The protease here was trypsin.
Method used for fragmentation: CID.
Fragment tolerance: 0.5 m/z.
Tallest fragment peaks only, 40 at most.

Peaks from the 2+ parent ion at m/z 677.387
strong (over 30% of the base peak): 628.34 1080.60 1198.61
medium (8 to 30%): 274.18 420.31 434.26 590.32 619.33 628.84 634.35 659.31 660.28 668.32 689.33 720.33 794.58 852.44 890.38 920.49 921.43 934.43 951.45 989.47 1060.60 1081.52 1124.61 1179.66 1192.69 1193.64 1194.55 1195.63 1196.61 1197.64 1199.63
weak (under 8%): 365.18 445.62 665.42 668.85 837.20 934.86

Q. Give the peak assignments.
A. 274.18 y2, 665.42 y5, 920.49 y8, 434.26 b1, 590.32 b3, 689.33 b4, 852.44 b5, 951.45 b6, 1080.60 b7, 1179.66 b8, 668.32 parent-H2O^2, 921.43 y8 isotope, 1081.52 b7 isotope

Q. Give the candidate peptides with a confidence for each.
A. [TMTpro]-EGVVYVEVR
Confidence: confident

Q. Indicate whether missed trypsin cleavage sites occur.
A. None.

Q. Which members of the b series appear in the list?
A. b1, b3, b4, b5, b6, b7 and b8.